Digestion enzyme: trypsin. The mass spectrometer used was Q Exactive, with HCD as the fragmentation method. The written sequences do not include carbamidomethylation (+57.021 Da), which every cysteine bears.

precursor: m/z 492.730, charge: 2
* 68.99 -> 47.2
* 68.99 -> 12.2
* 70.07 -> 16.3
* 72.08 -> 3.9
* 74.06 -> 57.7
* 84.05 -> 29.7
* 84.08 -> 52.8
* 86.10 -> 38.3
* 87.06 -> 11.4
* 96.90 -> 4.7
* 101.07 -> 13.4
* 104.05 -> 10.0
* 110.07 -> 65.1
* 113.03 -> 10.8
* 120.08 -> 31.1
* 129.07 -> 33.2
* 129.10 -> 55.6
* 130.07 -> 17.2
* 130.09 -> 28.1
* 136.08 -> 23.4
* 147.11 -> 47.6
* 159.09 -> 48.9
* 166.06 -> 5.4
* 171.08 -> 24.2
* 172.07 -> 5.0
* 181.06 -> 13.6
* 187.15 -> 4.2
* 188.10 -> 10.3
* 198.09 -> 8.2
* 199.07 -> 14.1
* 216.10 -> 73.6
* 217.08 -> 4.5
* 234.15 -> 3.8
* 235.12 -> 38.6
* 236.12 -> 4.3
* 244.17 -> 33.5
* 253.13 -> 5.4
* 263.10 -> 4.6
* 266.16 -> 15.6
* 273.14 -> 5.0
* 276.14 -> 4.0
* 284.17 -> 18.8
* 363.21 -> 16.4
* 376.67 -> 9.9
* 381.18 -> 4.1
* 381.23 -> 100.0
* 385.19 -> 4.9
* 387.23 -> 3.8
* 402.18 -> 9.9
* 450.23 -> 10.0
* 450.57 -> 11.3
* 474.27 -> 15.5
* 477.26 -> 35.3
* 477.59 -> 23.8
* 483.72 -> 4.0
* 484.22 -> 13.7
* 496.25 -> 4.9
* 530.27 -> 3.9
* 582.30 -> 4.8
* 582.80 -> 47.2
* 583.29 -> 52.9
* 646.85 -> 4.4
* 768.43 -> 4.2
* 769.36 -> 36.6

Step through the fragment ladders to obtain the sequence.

Neutral precursor mass: 983.445 Da, from m/z 492.730 at charge 2+.

y series read C-terminus first; origin at water plus a proton (19.018):
y1 147.11: +128.09 = K
y2 284.17: +137.06 = H
y3 381.23: +97.06 = P
y4 496.25: +115.02 = D
y5 583.29: +87.04 = S
y6 769.36: +186.07 = W
Beyond the last y ion, up to the whole peptide (MH+): 215.09 = a gap (could be N + T, or Q + S, in either order)

We read the b series from the N-terminus, starting from a proton (1.007):
b2 216.10: +215.09 = a gap (could be N + T, or Q + S, in either order)
b3 402.18: +186.08 = W

Partial sequence: (215.09 Da)WSDPHK.

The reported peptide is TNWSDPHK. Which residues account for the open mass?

215.09 = TN (calculated 215.091)
Calculated mass 983.446 Da; observed 983.445 Da.

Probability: 0.99
Peaks accounted for:
147.11 y1
284.17 y2
381.23 y3
496.25 y4
583.29 y5
769.36 y6
385.19 y6++
216.10 b2
402.18 b3
129.10 y1-H2O
130.09 y1-NH3
266.16 y2-H2O
363.21 y3-H2O
376.67 y6-NH3++
198.09 b2-H2O
199.07 b2-NH3
74.06 a1
188.10 a2
484.22 precursor-NH3++
235.12 int(PH)
70.07 imm P
84.08 imm K-NH3
87.06 imm N
110.07 imm H
159.09 imm W